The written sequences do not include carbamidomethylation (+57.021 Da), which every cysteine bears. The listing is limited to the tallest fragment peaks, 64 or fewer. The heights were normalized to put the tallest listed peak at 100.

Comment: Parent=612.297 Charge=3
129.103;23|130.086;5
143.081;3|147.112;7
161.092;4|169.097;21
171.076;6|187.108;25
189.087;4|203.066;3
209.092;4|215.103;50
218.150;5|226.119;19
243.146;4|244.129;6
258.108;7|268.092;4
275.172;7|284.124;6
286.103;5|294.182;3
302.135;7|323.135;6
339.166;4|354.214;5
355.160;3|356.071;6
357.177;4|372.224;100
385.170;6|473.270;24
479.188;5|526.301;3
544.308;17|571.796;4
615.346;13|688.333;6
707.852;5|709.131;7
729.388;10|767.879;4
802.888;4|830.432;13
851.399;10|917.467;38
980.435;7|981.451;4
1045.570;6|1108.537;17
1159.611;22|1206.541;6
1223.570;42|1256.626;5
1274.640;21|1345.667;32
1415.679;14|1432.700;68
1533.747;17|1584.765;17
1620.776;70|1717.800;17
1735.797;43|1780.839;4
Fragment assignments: 147.112 (y1); 218.150 (y2); 275.172 (y3); 372.224 (y4); 473.270 (y5); 544.308 (y6); 615.346 (y7); 729.388 (y8); 830.432 (y9); 917.467 (y10); 1045.570 (y11); 1159.611 (y12); 1274.640 (y13); 1345.667 (y14); 1432.700 (y15); 1533.747 (y16); 1620.776 (y17); 1735.797 (y18); 215.103 (b2); 302.135 (b3); 129.103 (y1-18); 130.086 (y1-17); 354.214 (y4-18); 526.301 (y6-18); 571.796 (y12-17(2+)); 1256.626 (y13-18); 1415.679 (y15-17); 707.852 (y15-18(2+)); 1717.800 (y18-18); 284.124 (b3-18); 385.170 (b4-18); 187.108 (a2); 143.081 (internal-AA); 161.092 (internal-ST-28); 171.076 (internal-ST-18); 189.087 (internal-ST); 203.066 (internal-DS); 226.119 (internal-PGA); 243.146 (internal-NK); 244.129 (internal-AAT)
Sequence: VDSTSADNKSTNAATPGAK, 0.99
Theoretical neutral mass: 1833.8704 Da | Matched intensity: 79% | Bonds covered: 18 of 18 | Observed mass: 1833.869 Da | Order taken from the database: none

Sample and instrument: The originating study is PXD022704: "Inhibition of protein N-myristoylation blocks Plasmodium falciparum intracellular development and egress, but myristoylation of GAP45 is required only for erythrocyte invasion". The sample was obtained from Plasmodium falciparum 3D7. Recorded for this sample: strain: 3D7; material: schizont-stage parasites (saponin-lysed infected erythrocytes); treatment: vehicle (DMSO); time: 11 hours labelling, 34 to 45 hours post-invasion; medium: RPMI 1640 with Albumax II; extract: YnMyr-labelled proteins, neutravidin enriched. Digestion of the proteins employed trypsin. Instrument: Q Exactive.